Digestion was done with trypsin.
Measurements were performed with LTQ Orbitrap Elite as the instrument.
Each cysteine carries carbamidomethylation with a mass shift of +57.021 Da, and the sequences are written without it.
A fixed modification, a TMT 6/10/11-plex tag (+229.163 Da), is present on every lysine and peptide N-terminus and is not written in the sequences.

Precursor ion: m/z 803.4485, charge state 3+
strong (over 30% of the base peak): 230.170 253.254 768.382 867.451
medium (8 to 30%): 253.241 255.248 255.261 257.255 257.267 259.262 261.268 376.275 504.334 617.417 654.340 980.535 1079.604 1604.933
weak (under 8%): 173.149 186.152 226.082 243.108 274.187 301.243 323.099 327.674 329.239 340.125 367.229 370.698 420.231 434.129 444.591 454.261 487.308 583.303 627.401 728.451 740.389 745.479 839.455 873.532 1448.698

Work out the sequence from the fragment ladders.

Precursor m/z 803.4485 at 3+ works out to 2407.324 Da neutral mass.

y series from the C-terminal end, starting value H2O + H+ (19.018):
y1 376.275: +357.257 = K(+229.16)
y2 504.334: +128.059 = Q
y3 617.417: +113.083 = L/I
y4 745.479: +128.062 = Q
y5 873.532: +128.053 = Q
Step from the final y ion to the whole peptide (MH+): 1534.80 = unidentified residues

Start at 1.007 (a proton) and follow the b series from the N-terminus:
b1 367.229: +366.222 = H with the terminal +229.16
b2 454.261: +87.032 = S
b3 583.303: +129.042 = E
b4 654.340: +71.037 = A
b5 768.382: +114.042 = N
b6 867.451: +99.069 = V
b7 980.535: +113.084 = L/I
b8 1079.604: +99.069 = V

Given the precursor mass, the b ion at 1079.604 and the y ion at 873.532 break bonds that are 456.20 apart: unidentified residues

The steps fix HSEANVLV<gap 456.20>QQLQK, where a mass stands for residues that they leave open. L = Leu or Ile.

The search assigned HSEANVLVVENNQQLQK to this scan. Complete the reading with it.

Gap 456.20 -> VENN (456.197)
Whole peptide: calculated 2407.323 Da, measured 2407.324.

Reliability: 99%
Fragment ions: 230.17 whole tag; 243.11 NQ internal; 327.67 b4++; 367.23 b1+; 376.28 y1+; 454.26 b2+; 487.31 y2-NH3+; 504.33 y2+; 583.30 b3+; 617.42 y3+; 654.34 b4+; 728.45 y4-NH3+; 740.39 a5+; 745.48 y4+; 768.38 b5+; 839.46 a6+; 867.45 b6+; 873.53 y5+; 980.54 b7+; 1079.60 b8+